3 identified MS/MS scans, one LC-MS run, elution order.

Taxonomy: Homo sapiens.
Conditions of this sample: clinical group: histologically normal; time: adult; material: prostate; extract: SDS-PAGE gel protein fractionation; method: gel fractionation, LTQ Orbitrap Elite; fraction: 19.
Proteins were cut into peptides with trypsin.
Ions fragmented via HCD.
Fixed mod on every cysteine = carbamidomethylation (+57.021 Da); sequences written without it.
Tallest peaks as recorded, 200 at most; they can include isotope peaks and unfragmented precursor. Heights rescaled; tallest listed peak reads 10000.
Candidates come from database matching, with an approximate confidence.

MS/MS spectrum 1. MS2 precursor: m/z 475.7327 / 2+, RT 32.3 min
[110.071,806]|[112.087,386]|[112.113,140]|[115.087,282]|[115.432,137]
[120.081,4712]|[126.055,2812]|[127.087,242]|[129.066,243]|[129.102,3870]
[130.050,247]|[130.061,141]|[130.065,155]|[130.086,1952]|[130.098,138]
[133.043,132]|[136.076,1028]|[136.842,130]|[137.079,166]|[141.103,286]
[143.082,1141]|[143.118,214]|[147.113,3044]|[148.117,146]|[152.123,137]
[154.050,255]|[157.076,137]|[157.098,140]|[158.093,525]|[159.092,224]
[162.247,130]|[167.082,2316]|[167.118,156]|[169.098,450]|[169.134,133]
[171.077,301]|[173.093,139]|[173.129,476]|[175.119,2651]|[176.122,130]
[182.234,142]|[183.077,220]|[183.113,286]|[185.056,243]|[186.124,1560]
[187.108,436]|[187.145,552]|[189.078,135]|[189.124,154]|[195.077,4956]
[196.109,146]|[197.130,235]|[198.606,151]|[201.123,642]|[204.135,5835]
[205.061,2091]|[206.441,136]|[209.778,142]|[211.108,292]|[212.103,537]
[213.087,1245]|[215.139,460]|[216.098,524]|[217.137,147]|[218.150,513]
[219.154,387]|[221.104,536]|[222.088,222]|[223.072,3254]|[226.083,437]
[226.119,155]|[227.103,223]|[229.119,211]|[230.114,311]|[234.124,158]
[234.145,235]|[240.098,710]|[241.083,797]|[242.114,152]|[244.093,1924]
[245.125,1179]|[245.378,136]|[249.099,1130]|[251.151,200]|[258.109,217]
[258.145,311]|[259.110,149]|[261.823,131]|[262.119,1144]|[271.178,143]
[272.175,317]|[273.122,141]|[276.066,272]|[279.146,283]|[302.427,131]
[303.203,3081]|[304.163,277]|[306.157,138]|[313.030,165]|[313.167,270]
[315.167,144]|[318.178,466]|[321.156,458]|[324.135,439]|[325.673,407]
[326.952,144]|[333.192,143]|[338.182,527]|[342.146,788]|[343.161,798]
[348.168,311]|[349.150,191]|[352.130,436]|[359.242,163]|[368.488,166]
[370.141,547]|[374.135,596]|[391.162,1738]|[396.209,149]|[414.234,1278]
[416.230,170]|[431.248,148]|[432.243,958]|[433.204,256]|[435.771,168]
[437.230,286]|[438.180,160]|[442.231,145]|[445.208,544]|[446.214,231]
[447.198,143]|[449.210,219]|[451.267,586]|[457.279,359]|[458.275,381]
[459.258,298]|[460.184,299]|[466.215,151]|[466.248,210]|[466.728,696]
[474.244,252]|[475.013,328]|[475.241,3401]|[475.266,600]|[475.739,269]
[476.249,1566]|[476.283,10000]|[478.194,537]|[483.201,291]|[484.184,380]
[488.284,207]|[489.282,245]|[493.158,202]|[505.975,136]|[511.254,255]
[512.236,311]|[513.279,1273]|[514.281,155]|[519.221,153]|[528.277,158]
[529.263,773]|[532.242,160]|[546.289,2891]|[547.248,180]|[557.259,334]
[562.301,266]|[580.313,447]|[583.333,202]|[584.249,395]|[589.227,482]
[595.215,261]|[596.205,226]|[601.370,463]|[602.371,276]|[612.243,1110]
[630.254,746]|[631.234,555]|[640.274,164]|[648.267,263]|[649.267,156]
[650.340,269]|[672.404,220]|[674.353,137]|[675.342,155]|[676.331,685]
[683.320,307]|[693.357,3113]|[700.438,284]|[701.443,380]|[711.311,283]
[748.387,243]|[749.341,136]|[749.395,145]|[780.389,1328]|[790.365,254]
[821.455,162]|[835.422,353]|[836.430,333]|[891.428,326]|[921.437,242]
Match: [Acetyl]-QSFNEVGK
Probability: 99%
Fragment ions: F immonium 120.081; y(1)-H2O 129.102; y(1)-NH3 130.086; a(1) 143.082; y(1) 147.113; y(1)+i 148.117; b(1) 171.077; y(2)-H2O 186.124; y(2)-NH3 187.108; y(2) 204.135; a(2) 230.114; b(2)-H2O 240.098; b(2)-NH3 241.083; b(2) 258.109; y(3) 303.203; int(NEV) 343.161; int(SFN) 349.150; int(FNE) 391.162; y(4)-H2O 414.234; y(4) 432.243; precursor-H2O^2 466.728; int(SFNE) 478.194; b(4) 519.221; y(5)-H2O 528.277; y(5)-NH3 529.263; y(5) 546.289; b(5)-H2O 630.254; b(5)-NH3 631.234; b(5) 648.267; b(5)+i 649.267; y(6)-H2O 675.342; y(6)-NH3 676.331; y(6) 693.357; y(7) 780.389

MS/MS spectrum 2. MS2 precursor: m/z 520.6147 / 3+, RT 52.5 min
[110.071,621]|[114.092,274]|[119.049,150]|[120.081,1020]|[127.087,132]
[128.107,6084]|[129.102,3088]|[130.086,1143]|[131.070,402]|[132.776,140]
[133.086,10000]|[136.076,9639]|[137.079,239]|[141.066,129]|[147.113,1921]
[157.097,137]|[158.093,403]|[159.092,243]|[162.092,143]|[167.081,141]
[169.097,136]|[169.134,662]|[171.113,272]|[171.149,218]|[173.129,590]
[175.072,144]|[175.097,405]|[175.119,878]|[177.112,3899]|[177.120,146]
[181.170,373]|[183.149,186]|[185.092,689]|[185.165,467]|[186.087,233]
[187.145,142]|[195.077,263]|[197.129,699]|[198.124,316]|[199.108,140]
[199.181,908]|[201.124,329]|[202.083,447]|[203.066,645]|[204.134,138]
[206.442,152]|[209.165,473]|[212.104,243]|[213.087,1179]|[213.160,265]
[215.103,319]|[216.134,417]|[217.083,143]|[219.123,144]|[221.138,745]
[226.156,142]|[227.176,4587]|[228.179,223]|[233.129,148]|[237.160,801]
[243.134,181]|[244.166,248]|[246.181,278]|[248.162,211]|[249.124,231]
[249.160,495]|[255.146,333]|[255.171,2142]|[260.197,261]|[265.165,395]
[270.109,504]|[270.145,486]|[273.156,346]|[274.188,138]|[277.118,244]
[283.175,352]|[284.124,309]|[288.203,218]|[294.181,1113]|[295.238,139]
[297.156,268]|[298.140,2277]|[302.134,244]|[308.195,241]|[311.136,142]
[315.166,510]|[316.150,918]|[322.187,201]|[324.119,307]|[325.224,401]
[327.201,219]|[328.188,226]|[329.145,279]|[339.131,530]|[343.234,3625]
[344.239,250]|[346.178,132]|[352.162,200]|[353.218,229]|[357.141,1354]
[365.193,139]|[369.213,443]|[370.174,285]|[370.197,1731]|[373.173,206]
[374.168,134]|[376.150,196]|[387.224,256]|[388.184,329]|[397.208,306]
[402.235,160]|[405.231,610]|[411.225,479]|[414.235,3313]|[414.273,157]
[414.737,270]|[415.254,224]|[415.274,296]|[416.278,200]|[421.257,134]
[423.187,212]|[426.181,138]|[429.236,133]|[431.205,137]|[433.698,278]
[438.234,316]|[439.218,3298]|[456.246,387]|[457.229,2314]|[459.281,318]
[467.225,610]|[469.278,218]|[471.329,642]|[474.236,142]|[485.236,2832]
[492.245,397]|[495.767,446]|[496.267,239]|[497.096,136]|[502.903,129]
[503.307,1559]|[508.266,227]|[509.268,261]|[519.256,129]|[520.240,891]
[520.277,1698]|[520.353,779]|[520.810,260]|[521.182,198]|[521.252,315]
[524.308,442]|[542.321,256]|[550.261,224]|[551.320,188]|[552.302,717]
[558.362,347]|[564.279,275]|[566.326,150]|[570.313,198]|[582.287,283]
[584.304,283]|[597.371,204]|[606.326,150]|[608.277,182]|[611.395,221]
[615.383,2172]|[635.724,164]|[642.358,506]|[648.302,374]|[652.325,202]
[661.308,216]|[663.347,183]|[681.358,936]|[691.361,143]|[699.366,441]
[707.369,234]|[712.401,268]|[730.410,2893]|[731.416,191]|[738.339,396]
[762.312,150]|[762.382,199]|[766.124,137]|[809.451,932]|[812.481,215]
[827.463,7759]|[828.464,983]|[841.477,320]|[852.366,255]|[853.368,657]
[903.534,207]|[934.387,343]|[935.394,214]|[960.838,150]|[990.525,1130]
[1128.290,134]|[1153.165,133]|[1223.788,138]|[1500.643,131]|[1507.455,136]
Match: [Carbamyl]-LVNSLYPDGSKPVK
Probability: 90%
Fragment ions: a(1) 129.102; y(1)-NH3 130.086; Y immonium 136.076; Y immonium+i 137.079; y(1) 147.113; b(1) 157.097; y(2) 246.181; int(GSK-H2O) 255.146; int(PDG) 270.109; int(GSK) 273.156; int(NSL-H2O) 297.156; y(6)^2 308.195; int(NSL) 315.166; y(3)-H2O 325.224; y(3) 343.234; y(3)+i 344.239; int(PDGS) 357.141; int(YPD) 376.150; int(DGSK) 388.184; y(8)-H2O^2 405.231; y(8)^2 414.235; y(8)^2+i 414.737; y(4) 471.329; int(PDGSK) 485.236; y(9)^2 495.767; y(9)^2+i 496.267; y(5) 558.362; int(PDGSKP) 582.287; y(6)-H2O 597.371; y(6) 615.383; b(13)^2 707.369; y(7)-H2O 712.401; y(7) 730.410; y(7)+i 731.416; y(8)-H2O 809.451; y(8) 827.463; y(8)+i 828.464; y(9) 990.525

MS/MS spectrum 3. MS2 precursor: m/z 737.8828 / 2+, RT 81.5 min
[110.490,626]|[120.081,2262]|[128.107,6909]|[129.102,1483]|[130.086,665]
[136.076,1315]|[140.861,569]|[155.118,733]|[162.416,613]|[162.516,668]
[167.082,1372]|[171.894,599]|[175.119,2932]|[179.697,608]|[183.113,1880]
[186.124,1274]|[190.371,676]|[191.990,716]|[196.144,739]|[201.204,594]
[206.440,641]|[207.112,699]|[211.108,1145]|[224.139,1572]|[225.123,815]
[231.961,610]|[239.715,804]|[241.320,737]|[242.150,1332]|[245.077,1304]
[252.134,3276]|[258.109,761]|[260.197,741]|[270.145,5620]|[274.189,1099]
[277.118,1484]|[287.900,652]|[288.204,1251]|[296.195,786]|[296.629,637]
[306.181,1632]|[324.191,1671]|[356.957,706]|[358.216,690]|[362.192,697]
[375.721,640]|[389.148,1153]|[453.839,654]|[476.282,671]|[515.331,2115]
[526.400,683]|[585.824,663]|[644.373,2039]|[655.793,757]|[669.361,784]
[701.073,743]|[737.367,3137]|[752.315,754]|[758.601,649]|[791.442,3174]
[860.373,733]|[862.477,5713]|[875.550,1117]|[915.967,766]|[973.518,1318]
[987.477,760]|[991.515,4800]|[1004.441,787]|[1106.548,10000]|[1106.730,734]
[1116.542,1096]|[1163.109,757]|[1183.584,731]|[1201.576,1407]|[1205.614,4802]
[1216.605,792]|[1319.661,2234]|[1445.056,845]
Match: [Acetyl]-LNVDEAFEQLVR
Probability: 99%
Fragment ions: F immonium 120.081; a(1) 128.107; y(1) 175.119; a(2) 242.150; int(DE) 245.077; b(2)-H2O 252.134; int(EQ) 258.109; b(2) 270.145; y(2) 274.189; int(FE) 277.118; y(4) 515.331; y(5) 644.373; y(6) 791.442; y(7) 862.477; y(8)-H2O 973.518; y(8) 991.515; y(9) 1106.548; b(10) 1201.576; y(10) 1205.614; y(11) 1319.661